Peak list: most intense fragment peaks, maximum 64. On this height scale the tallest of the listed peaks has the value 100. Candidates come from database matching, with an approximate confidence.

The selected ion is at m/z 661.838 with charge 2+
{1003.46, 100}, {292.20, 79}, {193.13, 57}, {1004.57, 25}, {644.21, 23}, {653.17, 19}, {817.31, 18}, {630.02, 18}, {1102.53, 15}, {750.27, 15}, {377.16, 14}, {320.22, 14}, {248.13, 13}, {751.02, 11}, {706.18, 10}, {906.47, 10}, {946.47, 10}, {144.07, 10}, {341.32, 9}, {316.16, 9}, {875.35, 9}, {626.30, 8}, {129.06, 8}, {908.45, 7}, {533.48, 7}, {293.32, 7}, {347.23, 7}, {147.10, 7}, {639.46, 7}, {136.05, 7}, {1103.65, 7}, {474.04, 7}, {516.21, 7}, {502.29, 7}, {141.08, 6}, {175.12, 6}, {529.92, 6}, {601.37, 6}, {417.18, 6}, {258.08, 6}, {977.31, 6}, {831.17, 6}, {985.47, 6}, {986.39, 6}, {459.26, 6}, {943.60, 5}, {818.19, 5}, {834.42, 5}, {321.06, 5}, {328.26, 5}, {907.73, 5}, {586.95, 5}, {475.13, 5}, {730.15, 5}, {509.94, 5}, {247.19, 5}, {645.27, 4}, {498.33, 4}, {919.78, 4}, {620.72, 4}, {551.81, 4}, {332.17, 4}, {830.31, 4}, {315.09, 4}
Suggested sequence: (+57.02)-YVGESEANIRK
Probability correct: 0.75
Next best: none found
Measured neutral mass: 1321.661 Da
Assigned peaks:
mz,ion
129.06,y1-H2O
136.05,Imm-Y
147.10,y1
193.13,a1
292.20,a2
320.22,b2
377.16,b3
502.29,y9^2
551.81,y10^2
601.37,y5
817.31,y7
818.19,y7 iso1
946.47,y8
985.47,y9-H2O
1003.46,y9
1004.57,y9 iso1
1102.53,y10
1103.65,y10 iso1

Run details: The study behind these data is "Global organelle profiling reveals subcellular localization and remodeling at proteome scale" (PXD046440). Organisms in this study: Homo sapiens and Human coronavirus OC43. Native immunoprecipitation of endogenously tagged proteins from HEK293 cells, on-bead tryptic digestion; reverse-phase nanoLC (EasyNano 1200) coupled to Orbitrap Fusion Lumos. Recorded for this sample: strain: HEK293; material: cells. Proteolysis: trypsin. Recorded with HCD fragmentation (instrument: Orbitrap Fusion Lumos). Low-resolution MS/MS; allow 0.5 m/z on fragment masses.